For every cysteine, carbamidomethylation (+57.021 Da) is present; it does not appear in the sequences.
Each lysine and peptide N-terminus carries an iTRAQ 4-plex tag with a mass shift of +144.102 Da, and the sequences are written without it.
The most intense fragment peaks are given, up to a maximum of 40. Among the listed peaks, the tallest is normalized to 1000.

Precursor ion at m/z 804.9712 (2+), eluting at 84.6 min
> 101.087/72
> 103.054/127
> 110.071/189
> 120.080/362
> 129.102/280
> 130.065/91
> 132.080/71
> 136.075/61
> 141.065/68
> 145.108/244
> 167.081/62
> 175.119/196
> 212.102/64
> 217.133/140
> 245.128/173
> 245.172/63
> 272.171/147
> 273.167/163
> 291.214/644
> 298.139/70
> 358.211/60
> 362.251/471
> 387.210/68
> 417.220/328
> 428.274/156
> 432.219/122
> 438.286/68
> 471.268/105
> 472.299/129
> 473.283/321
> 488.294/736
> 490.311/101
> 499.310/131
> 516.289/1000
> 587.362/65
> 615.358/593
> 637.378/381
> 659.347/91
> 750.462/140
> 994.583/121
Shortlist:
* QSGVVPFIFQAK: 99%
Calculated mass: 1607.9279 Da | Error: -0.0 ppm | Cleavages seen: 9 of 11 | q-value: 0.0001 | Protein: Collagen alpha-3(VI) chain (COL6A3, P12111) | Protein positions: 965-976 | Precursor neutral mass: 1607.928 Da
Matched peaks: {"immonium F": 120.080, "cleaved tag": 145.108, "internal PF-CO": 217.133, "internal PF": 245.128, "a(1)": 245.172, "b(1)": 273.167, "y(1)": 291.214, "internal PFI": 358.211, "y(2)": 362.251, "b(3)": 417.220, "y(3)-H2O": 472.299, "y(3)-NH3": 473.283, "a(4)": 488.294, "y(3)": 490.311, "b(4)": 516.289, "a(5)": 587.362, "b(5)": 615.358, "y(4)": 637.378, "y(5)": 750.462, "y(7)": 994.583}

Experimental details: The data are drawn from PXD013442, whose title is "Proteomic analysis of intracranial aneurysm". Organism(s): Homo sapiens. Experimental condition: material: brain vessel tissue; groups in itraq mix: control and three intracranial aneurysm subgroups (pooled). Proteolysis was carried out with trypsin. Instrument: LTQ Orbitrap; fragmentation: HCD.